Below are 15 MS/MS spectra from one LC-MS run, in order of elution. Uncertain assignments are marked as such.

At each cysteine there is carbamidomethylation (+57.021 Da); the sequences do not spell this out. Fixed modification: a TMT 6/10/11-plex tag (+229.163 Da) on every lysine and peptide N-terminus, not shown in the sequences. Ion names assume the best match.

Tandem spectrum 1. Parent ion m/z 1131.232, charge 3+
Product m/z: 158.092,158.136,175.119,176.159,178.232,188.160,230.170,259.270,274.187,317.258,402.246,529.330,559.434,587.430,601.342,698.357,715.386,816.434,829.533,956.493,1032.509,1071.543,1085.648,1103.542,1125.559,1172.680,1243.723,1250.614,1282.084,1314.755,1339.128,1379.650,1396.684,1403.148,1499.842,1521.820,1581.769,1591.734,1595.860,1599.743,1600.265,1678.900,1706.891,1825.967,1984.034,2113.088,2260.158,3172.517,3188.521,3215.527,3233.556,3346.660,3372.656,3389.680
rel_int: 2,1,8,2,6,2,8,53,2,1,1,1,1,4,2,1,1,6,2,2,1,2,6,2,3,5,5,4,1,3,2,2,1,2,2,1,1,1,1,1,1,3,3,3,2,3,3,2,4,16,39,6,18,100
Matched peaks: 175.12 y(1) +R; 274.19 y(2) +V; 402.25 y(3) +Q; 601.34 y(5) +AQ; 1282.08 y(24)(2+); 587.43 b(1) +K; 829.53 b(3) +QN; 1085.65 b(5) +QQ; 1172.68 b(6) +S; 1243.72 b(7) +A; 1314.76 b(8) +A; 1499.84 b(10) +GQ; 158.09 y(1)-17; 698.36 y(6)-18; 1600.27 b(26)-18(2+); 559.43 a(1); 1125.56 prec-17(3+); 230.17 cleaved tag
Proposed peptides: {"KQNQQSAAGQGQFGTEFASETDAQQVR with a sodium ion in place of a proton (+21.982 Da) (unlocalised)": "40%"}

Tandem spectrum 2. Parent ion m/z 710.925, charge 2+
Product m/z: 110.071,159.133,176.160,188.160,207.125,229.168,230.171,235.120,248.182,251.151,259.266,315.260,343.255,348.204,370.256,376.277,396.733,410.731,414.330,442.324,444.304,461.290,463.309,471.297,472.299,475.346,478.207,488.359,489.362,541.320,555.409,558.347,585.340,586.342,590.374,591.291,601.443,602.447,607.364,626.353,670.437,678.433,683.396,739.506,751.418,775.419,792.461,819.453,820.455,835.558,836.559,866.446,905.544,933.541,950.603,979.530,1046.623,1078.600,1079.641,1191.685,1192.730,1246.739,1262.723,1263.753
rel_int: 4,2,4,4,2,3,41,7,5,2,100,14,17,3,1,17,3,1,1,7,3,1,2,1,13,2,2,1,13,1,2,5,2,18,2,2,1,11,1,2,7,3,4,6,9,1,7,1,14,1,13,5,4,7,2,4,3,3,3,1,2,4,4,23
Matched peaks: 376.28 y(1) +K; 463.31 y(2) +S; 607.36 y(4) +GS; 751.42 y(6) +GS; 866.45 y(7) +N[Deamidated]; 979.53 y(8) +I; 1078.60 y(9) +V; 343.26 b(1) +L; 442.32 b(2) +V; 555.41 b(3) +I; 670.44 b(4) +N[Deamidated]; 315.26 a(1); 414.33 a(2); 230.17 cleaved tag
Proposed peptides: {"LVIN[Deamidated]GSGSSK": "99%"}
Bond coverage: 7 of 9

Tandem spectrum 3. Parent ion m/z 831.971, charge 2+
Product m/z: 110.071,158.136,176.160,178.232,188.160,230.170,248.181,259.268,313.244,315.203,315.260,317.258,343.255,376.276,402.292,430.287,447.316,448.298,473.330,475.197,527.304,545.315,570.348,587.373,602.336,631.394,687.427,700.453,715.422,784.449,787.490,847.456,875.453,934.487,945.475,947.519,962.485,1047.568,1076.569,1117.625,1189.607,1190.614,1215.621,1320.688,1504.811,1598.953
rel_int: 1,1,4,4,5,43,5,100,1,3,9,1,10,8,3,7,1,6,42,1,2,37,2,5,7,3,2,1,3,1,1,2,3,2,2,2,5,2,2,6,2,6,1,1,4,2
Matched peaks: 376.28 y(1) +K; 473.33 y(2) +P; 587.37 y(3) +N; 700.45 y(4) +L; 787.49 y(5) +S; 947.52 y(6) +C; 1117.63 y(8) +GI; 343.26 b(1) +L; 430.29 b(2) +S; 545.32 b(3) +N[Deamidated]; 602.34 b(4) +G; 715.42 b(5) +I; 875.45 b(6) +C; 962.49 b(7) +S; 1189.61 b(9) +LN; 570.35 y(3)-17; 1215.62 y(9)-17; 527.30 b(3)-18; 315.26 a(1); 402.29 a(2); 687.43 a(5); 847.46 a(6); 934.49 a(7); 475.20 int. CSLN; 230.17 cleaved tag; 1190.61 b(9) iso1
Proposed peptides: {"LSN[Deamidated]GICSLNPK as its M+1 isotope": "90%"}
Bond coverage: 10 of 10

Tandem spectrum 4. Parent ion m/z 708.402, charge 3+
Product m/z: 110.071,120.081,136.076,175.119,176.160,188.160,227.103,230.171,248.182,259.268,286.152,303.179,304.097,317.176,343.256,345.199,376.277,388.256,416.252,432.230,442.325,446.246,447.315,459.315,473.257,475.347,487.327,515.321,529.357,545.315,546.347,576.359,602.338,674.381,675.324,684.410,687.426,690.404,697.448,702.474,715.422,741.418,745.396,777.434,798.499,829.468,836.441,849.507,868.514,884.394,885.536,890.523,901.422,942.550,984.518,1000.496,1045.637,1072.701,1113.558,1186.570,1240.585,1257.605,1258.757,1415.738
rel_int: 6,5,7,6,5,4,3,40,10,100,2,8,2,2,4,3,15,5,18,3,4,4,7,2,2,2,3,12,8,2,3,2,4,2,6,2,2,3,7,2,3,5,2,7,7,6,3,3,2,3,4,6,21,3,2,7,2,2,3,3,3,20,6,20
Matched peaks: 376.28 y(1) +K; 447.32 y(2) +A; 576.36 y(3) +E; 690.40 y(4) +N; 777.43 y(5) +S; 890.52 y(6) +L; 343.26 b(1) +I; 442.33 b(2) +V; 529.36 b(3) +S; 697.45 b(5) +PA; 798.50 b(6) +T; 885.54 b(7) +S; 230.17 cleaved tag
Proposed peptides: {"IVSPATSM[Oxidation]SILSNEAK as its M+1 isotope": "99%"}
Bond coverage: 12 of 15

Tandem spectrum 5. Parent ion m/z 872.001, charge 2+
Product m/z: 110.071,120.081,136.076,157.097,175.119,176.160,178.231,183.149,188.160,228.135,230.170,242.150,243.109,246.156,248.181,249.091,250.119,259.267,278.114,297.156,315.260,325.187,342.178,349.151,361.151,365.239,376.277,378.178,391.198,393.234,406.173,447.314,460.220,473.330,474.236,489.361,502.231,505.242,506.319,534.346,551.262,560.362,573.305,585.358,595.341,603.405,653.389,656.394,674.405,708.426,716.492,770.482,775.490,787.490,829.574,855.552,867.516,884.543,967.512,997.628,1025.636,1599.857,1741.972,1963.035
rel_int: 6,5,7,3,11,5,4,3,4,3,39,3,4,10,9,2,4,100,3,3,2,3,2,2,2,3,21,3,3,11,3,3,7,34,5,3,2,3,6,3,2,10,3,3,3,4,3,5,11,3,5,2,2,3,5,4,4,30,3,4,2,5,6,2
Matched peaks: 376.28 y(1) +K; 447.31 y(2) +A; 534.35 y(3) +S; 775.49 y(5) +QL; 393.23 b(1) +Y; 506.32 b(2) +I; 653.39 b(3) +F; 967.51 b(6) +QAD; 365.24 a(1); 120.08 F immonium; 136.08 Y immonium; 230.17 cleaved tag
Proposed peptides: {"YIFQADQLSAK as its M+1 isotope": "85%"}
Bond coverage: 7 of 10

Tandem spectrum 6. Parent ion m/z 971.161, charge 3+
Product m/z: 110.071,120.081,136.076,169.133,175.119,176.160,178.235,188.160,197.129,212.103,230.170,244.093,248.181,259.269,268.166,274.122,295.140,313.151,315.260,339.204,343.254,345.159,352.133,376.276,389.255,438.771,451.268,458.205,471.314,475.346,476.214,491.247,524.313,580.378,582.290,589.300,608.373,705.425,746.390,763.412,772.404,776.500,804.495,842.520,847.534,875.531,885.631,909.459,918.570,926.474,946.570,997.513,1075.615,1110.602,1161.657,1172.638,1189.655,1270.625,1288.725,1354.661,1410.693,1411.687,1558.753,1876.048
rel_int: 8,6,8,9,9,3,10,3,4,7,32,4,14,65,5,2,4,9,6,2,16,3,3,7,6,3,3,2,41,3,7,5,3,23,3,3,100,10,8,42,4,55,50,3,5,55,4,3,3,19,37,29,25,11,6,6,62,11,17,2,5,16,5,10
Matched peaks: 175.12 y(1) +R; 451.27 y(3) +YI; 763.41 y(6) +PNT; 926.47 y(7) +Y; 997.51 y(8) +A; 1110.60 y(9) +I; 1270.63 y(10) +C; 343.25 b(1) +I; 471.31 b(2) +Q; 608.37 b(3) +H; 705.43 b(4) +P; 804.50 b(5) +V; 875.53 b(6) +A; 946.57 b(7) +A; 1075.62 b(8) +E; 1189.66 b(9) +N; 1288.73 b(10) +V; 746.39 y(6)-17; 1410.69 y(12)-64; 1172.64 b(9)-17; 315.26 a(1); 580.38 a(3); 776.50 a(5); 847.53 a(6); 918.57 a(7); 1161.66 a(9); 169.13 int. PV-28; 197.13 int. PV; 212.10 int. PN; 244.09 int. EN; 268.17 int. PVA; 274.12 int. CI; 295.14 int. PNT-18; 313.15 int. PNT; 339.20 int. PVAA; 345.16 int. CIA; 352.13 int. FGM[Oxidation]; 476.21 int. YPNT; 582.29 int. PVAAEN; 589.30 int. PNTYI; 110.07 H immonium; 120.08 F immonium; 136.08 Y immonium; 230.17 cleaved tag; 1411.69 y(12)-64 iso1
Proposed peptides: {"IQHPVAAENVFGM[Oxidation]CIAYPNTYIR as its M+2 isotope": "99%"}
Bond coverage: 17 of 22

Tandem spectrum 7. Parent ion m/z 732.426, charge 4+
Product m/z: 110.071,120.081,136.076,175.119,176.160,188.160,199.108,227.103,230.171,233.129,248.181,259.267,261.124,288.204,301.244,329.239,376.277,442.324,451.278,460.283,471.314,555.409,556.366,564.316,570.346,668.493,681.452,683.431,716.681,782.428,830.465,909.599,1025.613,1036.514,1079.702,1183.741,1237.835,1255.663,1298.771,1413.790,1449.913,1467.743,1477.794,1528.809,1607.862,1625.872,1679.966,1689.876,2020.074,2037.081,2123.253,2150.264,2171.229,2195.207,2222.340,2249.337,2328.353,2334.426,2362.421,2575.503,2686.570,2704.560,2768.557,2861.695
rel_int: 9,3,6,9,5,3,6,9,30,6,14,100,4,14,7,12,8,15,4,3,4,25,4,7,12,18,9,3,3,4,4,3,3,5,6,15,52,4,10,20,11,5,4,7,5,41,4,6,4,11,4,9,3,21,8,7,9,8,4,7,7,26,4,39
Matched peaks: 175.12 y(1) +R; 288.20 y(2) +I; 1477.79 y(10); 1689.88 y(12) +PN[Deamidated]; 329.24 b(1) +V; 442.32 b(2) +L; 555.41 b(3) +L; 668.49 b(4) +I; 1237.84 b(7) +PKD; 1449.91 b(9) +PN[Deamidated]; 1679.97 b(11) +DD; 1183.74 y(8)-64; 1298.77 y(9)-64; 1413.79 y(10)-64; 1625.87 y(12)-64; 2195.21 y(15)-64; 2575.50 b(17)-64; 301.24 a(1); 570.35 int. PKD; 683.43 int. IPKD; 782.43 int. PKDPN[Deamidated]; 230.17 cleaved tag
Proposed peptides: {"VLLIPKDPN[Deamidated]DDKNVIM[Oxidation]EIR": "95%"}
Bond coverage: 9 of 18

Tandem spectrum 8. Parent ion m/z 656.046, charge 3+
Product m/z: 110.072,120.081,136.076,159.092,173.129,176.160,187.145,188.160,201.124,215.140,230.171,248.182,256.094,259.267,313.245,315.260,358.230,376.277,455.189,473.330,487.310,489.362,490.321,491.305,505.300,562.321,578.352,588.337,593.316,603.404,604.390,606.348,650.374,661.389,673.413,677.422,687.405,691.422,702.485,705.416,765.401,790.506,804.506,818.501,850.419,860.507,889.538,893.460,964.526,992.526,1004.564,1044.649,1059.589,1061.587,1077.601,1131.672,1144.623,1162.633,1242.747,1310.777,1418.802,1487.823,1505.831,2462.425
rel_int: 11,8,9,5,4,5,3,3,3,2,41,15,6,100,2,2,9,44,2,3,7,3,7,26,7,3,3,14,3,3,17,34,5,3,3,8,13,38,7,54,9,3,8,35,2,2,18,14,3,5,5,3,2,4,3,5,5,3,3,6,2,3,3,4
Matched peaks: 376.28 y(1) +K; 491.31 y(2) +D; 604.39 y(3) +L; 691.42 y(4) +S; 804.51 y(5) +L; 1077.60 y(8) +N[Deamidated]GT; 358.23 b(1) +Q; 505.30 b(2) +F; 606.35 b(3) +T; 705.42 b(4) +V; 818.50 b(5) +L; 889.54 b(6) +A; 1004.56 b(7) +N[Deamidated]; 1061.59 b(8) +G; 1162.63 b(9) +T; 673.41 y(4)-18; 1059.59 y(8)-18; 588.34 b(3)-18; 687.41 b(4)-18; 1144.62 b(9)-18; 578.35 a(3); 677.42 a(4); 790.51 a(5); 650.37 prec-17(3+); 173.13 int. TV-28; 187.15 int. TL-28; 201.12 int. TV; 215.14 int. TL; 120.08 F immonium; 230.17 cleaved tag
Proposed peptides: {"QFTVLAN[Deamidated]GTLSLDK": "99%"}
Bond coverage: 13 of 13

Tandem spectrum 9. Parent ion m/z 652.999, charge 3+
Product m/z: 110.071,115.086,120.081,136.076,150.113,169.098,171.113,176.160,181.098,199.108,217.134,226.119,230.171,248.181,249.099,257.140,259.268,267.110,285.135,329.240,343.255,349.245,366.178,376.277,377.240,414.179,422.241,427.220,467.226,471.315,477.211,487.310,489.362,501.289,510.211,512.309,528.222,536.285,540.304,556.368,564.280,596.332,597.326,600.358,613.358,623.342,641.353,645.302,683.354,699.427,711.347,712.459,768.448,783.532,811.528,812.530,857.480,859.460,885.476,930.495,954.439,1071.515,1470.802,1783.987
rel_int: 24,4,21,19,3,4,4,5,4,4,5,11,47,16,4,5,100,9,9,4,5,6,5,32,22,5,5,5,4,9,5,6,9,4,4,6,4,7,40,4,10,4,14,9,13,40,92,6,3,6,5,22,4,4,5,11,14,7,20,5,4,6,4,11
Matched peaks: 645.30 y(5); 1071.52 y(9); 377.24 b(1) +F; 540.30 b(2) +Y; 641.35 b(3) +T; 885.48 b(5) +PF; 623.34 b(3)-18; 349.25 a(1); 512.31 a(2); 613.36 a(3); 857.48 a(5); 366.18 int. VEH; 414.18 int. EHF; 427.22 int. PTVE; 467.23 int. TVEH; 528.22 int. HFQD; 564.28 int. PTVEH; 711.35 int. PTVEHF; 110.07 H immonium; 120.08 F immonium; 136.08 Y immonium; 230.17 cleaved tag
Proposed peptides: {"FYTPFPTVEHFQDV as its M+1 isotope": "70%"}

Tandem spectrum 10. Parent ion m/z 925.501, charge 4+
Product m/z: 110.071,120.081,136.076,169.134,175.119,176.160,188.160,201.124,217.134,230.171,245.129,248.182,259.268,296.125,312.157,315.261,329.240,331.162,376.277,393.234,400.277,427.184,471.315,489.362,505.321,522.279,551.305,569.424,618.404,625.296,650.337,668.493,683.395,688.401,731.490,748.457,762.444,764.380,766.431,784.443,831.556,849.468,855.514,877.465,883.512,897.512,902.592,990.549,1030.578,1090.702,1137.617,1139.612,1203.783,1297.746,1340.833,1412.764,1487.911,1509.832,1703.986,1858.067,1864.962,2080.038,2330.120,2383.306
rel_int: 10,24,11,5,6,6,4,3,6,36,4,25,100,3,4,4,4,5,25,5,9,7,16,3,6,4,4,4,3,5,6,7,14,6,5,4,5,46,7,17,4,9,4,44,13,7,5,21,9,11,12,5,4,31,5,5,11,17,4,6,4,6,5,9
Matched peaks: 376.28 y(1) +K; 1090.70 y(5); 1203.78 y(6) +L; 1340.83 y(7) +H; 1487.91 y(8) +F; 1703.99 y(10) +TD; 393.23 b(1) +Y; 522.28 b(2) +E; 650.34 b(3) +Q; 764.38 b(4) +N; 877.47 b(5) +I; 990.55 b(6) +I; 1137.62 b(7) +F; 1858.07 y(12)-64; 2383.31 y(17)-64; 849.47 a(5); 312.16 int. PVD; 427.18 int. PVDD; 110.07 H immonium; 120.08 F immonium; 136.08 Y immonium; 230.17 cleaved tag
Proposed peptides: {"YEQNIIFLPVDDVM[Oxidation]ATDFHLTQQKK as its M+2 isotope": "98%"}
Bond coverage: 13 of 24

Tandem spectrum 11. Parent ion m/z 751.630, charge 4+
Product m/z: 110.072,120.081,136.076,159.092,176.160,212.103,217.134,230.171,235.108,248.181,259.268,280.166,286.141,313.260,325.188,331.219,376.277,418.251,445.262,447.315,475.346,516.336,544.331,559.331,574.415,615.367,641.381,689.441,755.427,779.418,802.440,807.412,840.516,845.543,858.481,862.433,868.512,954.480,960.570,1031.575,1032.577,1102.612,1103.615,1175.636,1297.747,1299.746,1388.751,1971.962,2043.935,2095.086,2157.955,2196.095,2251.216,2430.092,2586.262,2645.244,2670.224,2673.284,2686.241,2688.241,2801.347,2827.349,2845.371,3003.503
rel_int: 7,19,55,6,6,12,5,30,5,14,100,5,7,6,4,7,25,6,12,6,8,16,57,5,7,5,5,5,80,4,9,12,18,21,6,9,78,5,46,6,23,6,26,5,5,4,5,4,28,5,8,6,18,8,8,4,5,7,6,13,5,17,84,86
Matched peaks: no assignments
Proposed peptides: no reliable match

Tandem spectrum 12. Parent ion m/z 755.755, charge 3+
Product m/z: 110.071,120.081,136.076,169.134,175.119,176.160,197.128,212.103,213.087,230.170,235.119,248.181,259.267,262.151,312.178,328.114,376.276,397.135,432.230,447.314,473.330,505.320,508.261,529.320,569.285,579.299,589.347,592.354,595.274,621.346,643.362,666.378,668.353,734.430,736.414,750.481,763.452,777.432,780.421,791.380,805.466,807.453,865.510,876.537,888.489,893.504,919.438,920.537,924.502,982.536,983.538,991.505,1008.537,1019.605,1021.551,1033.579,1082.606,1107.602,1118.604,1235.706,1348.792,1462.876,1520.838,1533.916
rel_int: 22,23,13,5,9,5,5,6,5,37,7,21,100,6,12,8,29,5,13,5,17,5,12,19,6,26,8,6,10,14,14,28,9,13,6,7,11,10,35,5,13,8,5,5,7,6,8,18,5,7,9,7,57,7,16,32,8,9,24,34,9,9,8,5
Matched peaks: 376.28 y(1) +K; 505.32 y(2) +E; 592.35 y(3) +S; 777.43 y(5) +GQ; 924.50 y(6) +F; 1021.55 y(7) +P; 1118.60 y(8) +P; 508.26 b(2) +YD; 621.35 b(3) +I; 734.43 b(4) +I; 805.47 b(5) +A; 1033.58 b(7) +LD; 120.08 F immonium; 136.08 Y immonium; 230.17 cleaved tag
Proposed peptides: {"YDIIALDLPPFGQSEK as its M+1 isotope": "99%"}
Bond coverage: 12 of 15

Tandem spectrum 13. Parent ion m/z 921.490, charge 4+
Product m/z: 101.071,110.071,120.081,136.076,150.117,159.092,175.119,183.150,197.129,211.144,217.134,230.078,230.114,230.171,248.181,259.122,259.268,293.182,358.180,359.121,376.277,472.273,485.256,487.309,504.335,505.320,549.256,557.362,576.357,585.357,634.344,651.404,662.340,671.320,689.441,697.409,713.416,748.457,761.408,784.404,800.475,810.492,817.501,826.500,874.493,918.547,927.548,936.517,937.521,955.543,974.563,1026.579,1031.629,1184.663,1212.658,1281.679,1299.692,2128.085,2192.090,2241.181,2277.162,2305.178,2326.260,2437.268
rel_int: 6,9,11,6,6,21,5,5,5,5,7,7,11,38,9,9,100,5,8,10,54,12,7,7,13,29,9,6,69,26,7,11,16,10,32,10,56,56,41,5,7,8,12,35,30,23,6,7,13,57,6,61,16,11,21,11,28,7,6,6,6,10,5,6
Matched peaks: 376.28 y(1) +K; 504.34 y(2) +Q; 651.40 y(3) +F; 748.46 y(4) +P; 936.52 y(6) +GM; 549.26 b(3) +GM[Oxidation]D; 662.34 b(4) +I; 761.41 b(5) +V; 874.49 b(6) +I; 487.31 y(2)-17; 485.26 b(3)-64; 697.41 b(5)-64; 810.49 b(6)-64; 955.54 b(7)-18; 634.34 a(4); 101.07 Q immonium; 120.08 F immonium; 230.17 cleaved tag; 937.52 y(6) iso1
Proposed peptides: {"GM[Oxidation]DIVIVTTANTDEEARELLTQVGMPFQK as its M+2 isotope": "85%"}
Bond coverage: 9 of 28

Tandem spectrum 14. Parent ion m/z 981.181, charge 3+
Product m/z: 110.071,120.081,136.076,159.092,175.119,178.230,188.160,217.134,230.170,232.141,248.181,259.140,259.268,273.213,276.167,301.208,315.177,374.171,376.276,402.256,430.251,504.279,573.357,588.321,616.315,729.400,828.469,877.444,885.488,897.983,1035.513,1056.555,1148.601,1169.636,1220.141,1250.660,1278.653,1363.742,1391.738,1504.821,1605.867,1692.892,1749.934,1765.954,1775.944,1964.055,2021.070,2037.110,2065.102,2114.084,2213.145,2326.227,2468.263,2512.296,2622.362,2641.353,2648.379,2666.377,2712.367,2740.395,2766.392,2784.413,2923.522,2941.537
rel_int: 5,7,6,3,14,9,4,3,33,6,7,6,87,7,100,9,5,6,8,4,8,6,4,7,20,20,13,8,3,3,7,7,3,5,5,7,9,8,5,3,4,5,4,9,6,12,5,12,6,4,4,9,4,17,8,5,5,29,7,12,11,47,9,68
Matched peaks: no assignments
Proposed peptides: none found

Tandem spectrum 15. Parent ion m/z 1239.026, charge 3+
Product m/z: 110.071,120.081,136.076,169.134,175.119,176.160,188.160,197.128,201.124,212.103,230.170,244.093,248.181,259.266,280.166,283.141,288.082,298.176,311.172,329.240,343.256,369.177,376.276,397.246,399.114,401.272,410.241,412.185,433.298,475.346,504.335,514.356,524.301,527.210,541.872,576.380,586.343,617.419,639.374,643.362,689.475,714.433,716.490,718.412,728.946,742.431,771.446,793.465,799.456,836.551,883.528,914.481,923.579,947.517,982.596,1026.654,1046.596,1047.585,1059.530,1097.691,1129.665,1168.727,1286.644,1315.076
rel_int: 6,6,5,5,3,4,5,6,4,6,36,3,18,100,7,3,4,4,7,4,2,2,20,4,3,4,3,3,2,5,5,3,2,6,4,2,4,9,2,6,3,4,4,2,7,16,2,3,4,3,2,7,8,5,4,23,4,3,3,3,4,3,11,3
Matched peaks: 376.28 y(1) +K; 475.35 y(2) +V; 689.48 y(4) +TI; 836.55 y(5) +F; 923.58 y(6) +S; 718.41 y(10)(2+); 329.24 b(1) +V; 586.34 b(3) +QE; 643.36 b(4) +G; 742.43 b(5) +V; 799.46 b(6) +G; 914.48 b(7) +D; 1286.64 b(11); 714.43 a(5); 283.14 int. PAN; 412.19 int. PANE; 527.21 int. PANED; 110.07 H immonium; 120.08 F immonium; 230.17 cleaved tag
Proposed peptides: {"VQEGVGDGSLDIGVVVLPANEDIFHSFTIVK as its M+2 isotope": "85%", "VQEGVGDGSLDIGVVVLPAN[Deamidated]EDIFHSFTIVK as its M+1 isotope": "5%"}
Deamidation and a 13C precursor both add about 1 Da.
Bond coverage: 13 of 30

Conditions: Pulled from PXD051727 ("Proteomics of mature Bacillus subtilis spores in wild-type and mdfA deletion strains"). Species: Bacillus subtilis PY79. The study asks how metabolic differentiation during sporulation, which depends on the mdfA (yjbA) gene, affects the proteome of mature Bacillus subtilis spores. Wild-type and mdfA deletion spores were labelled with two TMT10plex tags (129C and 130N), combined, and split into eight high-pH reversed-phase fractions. Recorded for this sample: strain: PY79; material: mature spores; extract: high pH reversed-phase peptide fraction; fraction: 5. The proteins were cleaved with trypsin. Spectra from Orbitrap Fusion.